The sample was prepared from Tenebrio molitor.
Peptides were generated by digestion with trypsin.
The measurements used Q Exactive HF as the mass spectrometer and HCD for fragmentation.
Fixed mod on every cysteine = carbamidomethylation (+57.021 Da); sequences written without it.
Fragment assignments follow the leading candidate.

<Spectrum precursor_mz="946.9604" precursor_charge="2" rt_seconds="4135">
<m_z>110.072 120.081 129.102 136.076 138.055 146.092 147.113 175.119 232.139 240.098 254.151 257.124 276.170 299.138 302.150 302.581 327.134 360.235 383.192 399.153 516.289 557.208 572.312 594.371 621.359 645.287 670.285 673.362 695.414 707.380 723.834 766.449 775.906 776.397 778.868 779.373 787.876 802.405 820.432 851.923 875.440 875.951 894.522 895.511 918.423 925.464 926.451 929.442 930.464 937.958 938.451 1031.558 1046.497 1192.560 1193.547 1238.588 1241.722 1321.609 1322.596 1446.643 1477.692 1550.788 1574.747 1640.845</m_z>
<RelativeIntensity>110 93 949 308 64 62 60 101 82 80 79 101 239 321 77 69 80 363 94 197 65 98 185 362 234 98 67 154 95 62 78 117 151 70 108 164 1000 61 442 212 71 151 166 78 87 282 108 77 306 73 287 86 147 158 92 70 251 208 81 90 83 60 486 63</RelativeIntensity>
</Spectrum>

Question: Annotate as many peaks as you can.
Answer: 147.113 [y1], 360.235 [y3], 673.362 [y6], 802.405 [y7], 930.464 [y8], 1192.560 [y10], 1477.692 [y13], 1574.747 [y14], 787.876 [y14^2], 851.923 [y15^2], 1321.609 [b11], 129.102 [y1-H2O], 778.868 [y14-H2O^2], 302.150 [b2-NH3], 937.958 [prec-H2O^2], 938.451 [prec-NH3^2], 254.151 [internal PGV], 383.192 [internal PGVE], 645.287 [internal PGVEFD], 120.081 [imm F], 779.373 [y14-H2O^2 M+1]

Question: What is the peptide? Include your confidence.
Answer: [Carbamyl]-FKPGVEFDQETPDGRK
Posterior probability: 0.85
Alternative assignments: none